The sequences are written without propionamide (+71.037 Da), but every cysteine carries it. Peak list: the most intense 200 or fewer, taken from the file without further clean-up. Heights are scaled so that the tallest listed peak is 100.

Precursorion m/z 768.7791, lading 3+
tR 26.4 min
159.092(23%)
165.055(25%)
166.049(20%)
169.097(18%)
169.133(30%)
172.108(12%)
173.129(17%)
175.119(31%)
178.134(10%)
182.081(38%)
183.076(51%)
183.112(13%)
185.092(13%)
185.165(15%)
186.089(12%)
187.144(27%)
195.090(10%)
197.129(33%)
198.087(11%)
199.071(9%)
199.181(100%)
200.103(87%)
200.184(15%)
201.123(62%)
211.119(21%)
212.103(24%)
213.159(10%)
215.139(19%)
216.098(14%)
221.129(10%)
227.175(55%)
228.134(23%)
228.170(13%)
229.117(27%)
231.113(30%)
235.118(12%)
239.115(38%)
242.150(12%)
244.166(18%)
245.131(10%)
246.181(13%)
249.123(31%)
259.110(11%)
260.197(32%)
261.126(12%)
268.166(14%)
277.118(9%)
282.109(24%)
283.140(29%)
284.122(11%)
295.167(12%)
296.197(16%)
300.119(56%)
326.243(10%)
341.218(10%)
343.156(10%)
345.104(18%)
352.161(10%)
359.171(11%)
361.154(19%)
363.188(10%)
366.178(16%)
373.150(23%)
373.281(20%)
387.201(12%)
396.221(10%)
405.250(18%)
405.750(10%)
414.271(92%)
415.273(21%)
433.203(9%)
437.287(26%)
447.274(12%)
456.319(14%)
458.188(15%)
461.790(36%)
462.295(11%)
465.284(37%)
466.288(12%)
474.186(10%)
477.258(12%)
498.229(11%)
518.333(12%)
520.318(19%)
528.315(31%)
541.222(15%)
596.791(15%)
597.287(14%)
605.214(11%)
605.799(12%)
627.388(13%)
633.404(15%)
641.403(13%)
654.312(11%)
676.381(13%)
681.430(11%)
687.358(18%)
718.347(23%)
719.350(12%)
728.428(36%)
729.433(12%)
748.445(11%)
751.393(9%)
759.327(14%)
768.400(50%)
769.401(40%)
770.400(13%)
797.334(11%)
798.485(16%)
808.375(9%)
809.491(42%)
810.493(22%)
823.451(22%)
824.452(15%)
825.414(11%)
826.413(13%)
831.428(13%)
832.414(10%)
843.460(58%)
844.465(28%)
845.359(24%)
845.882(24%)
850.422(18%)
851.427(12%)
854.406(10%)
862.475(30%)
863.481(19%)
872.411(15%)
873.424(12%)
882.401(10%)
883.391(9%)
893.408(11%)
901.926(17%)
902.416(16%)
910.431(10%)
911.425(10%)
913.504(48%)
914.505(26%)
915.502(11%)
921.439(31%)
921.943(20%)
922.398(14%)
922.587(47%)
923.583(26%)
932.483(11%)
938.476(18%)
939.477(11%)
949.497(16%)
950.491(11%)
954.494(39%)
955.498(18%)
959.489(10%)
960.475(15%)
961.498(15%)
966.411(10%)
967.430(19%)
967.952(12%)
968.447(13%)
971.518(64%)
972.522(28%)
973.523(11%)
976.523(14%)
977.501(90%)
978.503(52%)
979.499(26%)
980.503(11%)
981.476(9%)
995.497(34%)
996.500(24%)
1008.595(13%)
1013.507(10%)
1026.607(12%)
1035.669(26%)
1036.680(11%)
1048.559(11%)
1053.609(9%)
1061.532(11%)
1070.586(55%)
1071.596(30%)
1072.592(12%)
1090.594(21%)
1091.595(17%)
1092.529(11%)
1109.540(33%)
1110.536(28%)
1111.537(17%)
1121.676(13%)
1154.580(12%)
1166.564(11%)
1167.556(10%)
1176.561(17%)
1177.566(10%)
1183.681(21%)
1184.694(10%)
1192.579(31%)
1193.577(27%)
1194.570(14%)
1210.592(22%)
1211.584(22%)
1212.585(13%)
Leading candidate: AQPVVKASVQLLVQDSLNPAVK
Probability correct: 99%
PTMs: none | Elemental formula: C103H178N28O31 | Precursor mass error: -2.5 ppm | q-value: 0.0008 | Protein: Integrin alpha-IIb (ITGA2B, P08514) | Organism: Homo sapiens | Observed mass: 2303.315 Da | Order not fixed by the main ion series: A1-Q2, P3-V4, V5-Q10, P19-A20, V21-K22
Peak identities: 172.11 a2+, 183.08 b2-NH3+, 200.10 b2+, 228.17 y2-H2O+, 246.18 y2+, 268.17 int. PAV, 283.14 int. NPA, 296.20 int. PVV, 326.24 int. LLV, 341.22 int. VQL, 396.22 b4+, 414.27 y4+, 415.27 y4+ M+1, 477.26 y9-H2O++, 528.32 y5+, 641.40 y6+, 728.43 y7+, 729.43 y7+ M+1, 843.46 y8+, 844.47 y8+ M+1, 954.49 y9-NH3+, 955.50 y9-NH3+ M+1, 971.52 y9+, 972.52 y9+ M+1, 973.52 y9+ M+2, 1008.60 b10+, 1070.59 y10+, 1071.60 y10+ M+1, 1072.59 y10+ M+2, 1121.68 b11+, 1183.68 y11+, 1184.69 y11+ M+1

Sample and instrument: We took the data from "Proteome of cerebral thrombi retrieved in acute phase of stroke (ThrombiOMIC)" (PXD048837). This sample is of Homo sapiens origin. Sample conditions: material: cerebral thrombus; clinical group: acute ischemic stroke with large vessel occlusion; treatment: mechanical thrombectomy; extract: gel portion 130-40 kDa, in-gel tryptic digest. Proteolysis was carried out with trypsin. Instrument: Q Exactive (fragmentation by HCD).